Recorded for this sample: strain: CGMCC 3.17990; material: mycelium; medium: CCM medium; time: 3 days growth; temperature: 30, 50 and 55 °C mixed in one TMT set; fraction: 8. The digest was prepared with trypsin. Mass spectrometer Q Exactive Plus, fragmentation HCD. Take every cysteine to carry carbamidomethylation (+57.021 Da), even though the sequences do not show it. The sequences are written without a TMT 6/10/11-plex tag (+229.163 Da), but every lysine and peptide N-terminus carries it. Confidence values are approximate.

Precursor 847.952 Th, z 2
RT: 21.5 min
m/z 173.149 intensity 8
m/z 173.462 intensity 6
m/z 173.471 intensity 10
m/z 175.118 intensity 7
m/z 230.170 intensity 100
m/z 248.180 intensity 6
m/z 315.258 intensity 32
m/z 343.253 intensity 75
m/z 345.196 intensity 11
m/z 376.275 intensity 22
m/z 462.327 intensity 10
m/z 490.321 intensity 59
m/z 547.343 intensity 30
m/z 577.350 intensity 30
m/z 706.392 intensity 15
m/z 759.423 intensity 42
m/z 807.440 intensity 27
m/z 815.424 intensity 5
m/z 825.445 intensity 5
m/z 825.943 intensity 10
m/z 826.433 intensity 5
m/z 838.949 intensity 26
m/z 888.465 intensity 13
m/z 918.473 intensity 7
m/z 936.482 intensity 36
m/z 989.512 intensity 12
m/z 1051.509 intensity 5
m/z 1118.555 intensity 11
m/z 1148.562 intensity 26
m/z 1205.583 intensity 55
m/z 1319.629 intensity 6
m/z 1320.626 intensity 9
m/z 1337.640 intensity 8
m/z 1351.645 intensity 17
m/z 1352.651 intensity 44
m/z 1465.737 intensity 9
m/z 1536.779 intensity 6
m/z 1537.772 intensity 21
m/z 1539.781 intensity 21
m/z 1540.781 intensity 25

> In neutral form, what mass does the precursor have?
Taking the proton mass 1.00728 off the m/z and then multiplying by 2 gives 1693.889 Da.

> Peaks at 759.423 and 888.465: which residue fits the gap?
Taking the difference yields 129.042, in agreement with glutamate (E), residue mass 129.043.

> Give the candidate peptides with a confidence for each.
* LFGPDETESNK [near certain]

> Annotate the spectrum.
376.28 (y1), 577.35 (y3), 706.39 (y4), 807.44 (y5), 936.48 (y6), 1051.51 (y7), 1148.56 (y8), 1352.65 (y10), 343.25 (b1), 490.32 (b2), 547.34 (b3), 759.42 (b5), 888.47 (b6), 989.51 (b7), 1118.56 (b8), 1205.58 (b9), 1319.63 (b10), 918.47 (y6-H2O), 315.26 (a1), 462.33 (a2), 838.95 (parent-H2O^2+), 230.17 (whole tag), 1320.63 (b10 isotope)

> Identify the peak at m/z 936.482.
It is y6 at m/z 936.482: the last 6 residues (ETESNK), charge 1+.

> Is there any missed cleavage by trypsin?
Zero.

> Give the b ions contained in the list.
b1, b2, b3, b5, b6, b7, b8, b9 and b10.